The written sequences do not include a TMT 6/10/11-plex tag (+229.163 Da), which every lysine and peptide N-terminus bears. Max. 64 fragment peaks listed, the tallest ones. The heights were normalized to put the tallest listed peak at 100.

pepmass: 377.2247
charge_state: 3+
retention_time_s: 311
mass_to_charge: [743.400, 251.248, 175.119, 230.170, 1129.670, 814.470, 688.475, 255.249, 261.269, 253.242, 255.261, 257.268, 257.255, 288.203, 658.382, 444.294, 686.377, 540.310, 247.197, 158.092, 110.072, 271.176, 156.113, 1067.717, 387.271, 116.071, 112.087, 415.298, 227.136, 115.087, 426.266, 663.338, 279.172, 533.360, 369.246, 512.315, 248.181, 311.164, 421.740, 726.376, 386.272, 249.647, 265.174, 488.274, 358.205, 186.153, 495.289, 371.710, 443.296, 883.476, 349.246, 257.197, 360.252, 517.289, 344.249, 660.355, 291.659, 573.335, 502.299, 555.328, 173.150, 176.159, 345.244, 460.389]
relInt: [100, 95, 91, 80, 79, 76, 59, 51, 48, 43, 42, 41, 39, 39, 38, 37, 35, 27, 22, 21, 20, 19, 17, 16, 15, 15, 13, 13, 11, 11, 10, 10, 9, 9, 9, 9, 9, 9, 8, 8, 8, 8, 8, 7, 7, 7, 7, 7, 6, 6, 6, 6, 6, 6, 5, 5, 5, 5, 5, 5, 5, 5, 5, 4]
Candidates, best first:
- RGNEGVIR [99%]
Formula: C44[13C]4H85N16[15N]O14
Precursor error: -3.9 ppm
Intensity explained: 46%
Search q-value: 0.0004
Protein: Late embryogenesis abundant protein ECP63-like domain-containing protein (KIW84_062107, A0A9D5A5D8)
Position in protein: 320-327
Order not fixed by the main ion series: none
Interpreted peaks: 112.087 [Imm-R-NH3] | 158.092 [y1-NH3] | 175.119 [y1] | 230.170 [intact tag] | 271.176 [y2-NH3] | 279.172 [b3²⁺] | 288.203 [y2] | 386.272 [b1] | 387.271 [y3] | 415.298 [a2] | 421.740 [b6²⁺] | 426.266 [b2-NH3] | 443.296 [b2] | 444.294 [y4] | 540.310 [b3-NH3] | 555.328 [y5-H2O] | 573.335 [y5] | 658.382 [a4] | 686.377 [b4] | 726.376 [b5-NH3] | 743.400 [b5] | 1129.670 [parent]

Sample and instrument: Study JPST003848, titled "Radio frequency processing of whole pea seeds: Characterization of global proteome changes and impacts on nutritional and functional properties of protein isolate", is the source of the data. Organism(s): Lathyrus oleraceus subsp. oleraceus. The sample: material: seed protein isolate. The proteins underwent trypsin digestion. What were the spectra measured on? Q Exactive.